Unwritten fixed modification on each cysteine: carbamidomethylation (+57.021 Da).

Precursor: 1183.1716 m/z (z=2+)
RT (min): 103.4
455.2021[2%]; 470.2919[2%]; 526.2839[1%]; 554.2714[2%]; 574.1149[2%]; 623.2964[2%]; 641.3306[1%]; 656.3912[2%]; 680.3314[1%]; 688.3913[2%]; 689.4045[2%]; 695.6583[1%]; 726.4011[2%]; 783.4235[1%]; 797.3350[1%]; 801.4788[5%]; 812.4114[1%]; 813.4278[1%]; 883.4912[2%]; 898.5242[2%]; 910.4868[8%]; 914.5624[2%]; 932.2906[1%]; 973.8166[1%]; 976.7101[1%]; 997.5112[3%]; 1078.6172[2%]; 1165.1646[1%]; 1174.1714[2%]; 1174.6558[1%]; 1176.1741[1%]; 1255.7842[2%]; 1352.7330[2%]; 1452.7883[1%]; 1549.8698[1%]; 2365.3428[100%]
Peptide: IPEDVSGLVSLEVLILSNNLLK
Estimated probability: 0.90
Mods: none
Molecular formula: C107H185N25O34
Theoretical neutral mass: 2364.3516 Da
Intensity explained: 81%
Backbone bonds with an ion: 7 of 21
Protein: Leucine-rich repeat protein SHOC-2 (SHOC2, A6QLV3)
Measured neutral mass: 2364.329 Da
Order not shown by the fragments: I1-V5, S6-V9, E12-L14, S17-K22
Marked peaks:
455.2021[2%] [?]; 470.2919[2%] [y4-NH3]; 526.2839[1%] [a5]; 554.2714[2%] [b5]; 574.1149[2%] [?]; 623.2964[2%] [b6-H2O]; 641.3306[1%] [?]; 656.3912[2%] [?]; 680.3314[1%] [b7-H2O]; 688.3913[2%] [y6]; 689.4045[2%] [?]; 695.6583[1%] [?]; 726.4011[2%] [?]; 783.4235[1%] [?]; 797.3350[1%] [?]; 801.4788[5%] [y7]; 812.4114[1%] [?]; 813.4278[1%] [?]; 883.4912[2%] [?]; 898.5242[2%] [?]; 910.4868[8%] [b9]; 914.5624[2%] [y8]; 932.2906[1%] [?]; 973.8166[1%] [?]; 976.7101[1%] [?]; 997.5112[3%] [b10]; 1078.6172[2%] [?]; 1165.1646[1%] [?]; 1174.1714[2%] [precursor-H2O 2+]; 1174.6558[1%] [precursor-NH3 2+]; 1176.1741[1%] [?]; 1255.7842[2%] [y11]; 1352.7330[2%] [?]; 1452.7883[1%] [?]; 1549.8698[1%] [?]; 2365.3428[100%] [precursor]

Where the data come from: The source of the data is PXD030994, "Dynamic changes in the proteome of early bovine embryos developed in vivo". Organism(s): Bos taurus. Protease for the digest: trypsin. Recorded on timsTOF Pro.